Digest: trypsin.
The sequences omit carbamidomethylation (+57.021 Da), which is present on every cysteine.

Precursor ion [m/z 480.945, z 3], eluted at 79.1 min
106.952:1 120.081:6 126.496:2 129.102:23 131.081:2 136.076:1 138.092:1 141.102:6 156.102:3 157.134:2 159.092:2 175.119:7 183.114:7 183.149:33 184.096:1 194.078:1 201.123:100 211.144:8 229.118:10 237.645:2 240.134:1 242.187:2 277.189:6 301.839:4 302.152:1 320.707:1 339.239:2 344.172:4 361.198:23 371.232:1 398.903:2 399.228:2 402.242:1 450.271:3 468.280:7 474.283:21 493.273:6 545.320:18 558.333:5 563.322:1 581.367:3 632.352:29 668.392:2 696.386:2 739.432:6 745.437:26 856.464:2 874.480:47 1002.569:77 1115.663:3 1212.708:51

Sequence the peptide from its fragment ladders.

Since the precursor at m/z 480.945 has charge 3+, its neutral mass is 1439.813 Da.

The y ladder begins at 19.018 (water plus a proton) and is read from the C-terminus:
y1 175.119: +156.101 = R
y2 361.198: +186.079 = W
y3 474.283: +113.085 = L/I
y4 545.320: +71.037 = A
y5 632.352: +87.032 = S
y6 745.437: +113.085 = L/I
y7 874.480: +129.043 = E
y8 1002.569: +128.089 = K
y9 1115.663: +113.094 = L/I
y10 1212.708: +97.045 = P
Interval from the last y ion to the full peptide (MH+): 228.11 = a gap that may be D + L/I, or E + V, or M + P (this step gives no order)

Starting from a proton (1.007), the b series reads from the N-terminus:
b2 229.118: +228.111 = a gap that may be D + L/I, or E + V, or M + P (this step gives no order)
b? 696.386: +467.268 = a gap, left open

Partial sequence: {228.111}PLKELSALWR. Leu and Ile weigh the same, so both are written L.

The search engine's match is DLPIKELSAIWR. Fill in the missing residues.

228.111: DL, 228.111 by calculation
Calculated mass 1439.814 Da; observed 1439.813 Da.

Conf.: almost certain, 99%
Fragment ions: {"159.09": "immonium W", "175.12": "y1", "183.15": "int LP-CO", "201.12": "a2", "211.14": "int LP", "229.12": "b2", "237.65": "y3^2+", "242.19": "int IK", "339.24": "int PIK", "344.17": "y2-NH3", "361.20": "y2", "468.28": "int PIKE", "474.28": "y3", "493.27": "y8-NH3^2+", "545.32": "y4", "558.33": "y9^2+", "581.37": "int PIKEL", "632.35": "y5", "696.39": "b6", "745.44": "y6", "856.46": "y7-H2O", "874.48": "y7", "1002.57": "y8", "1115.66": "y9", "1212.71": "y10"}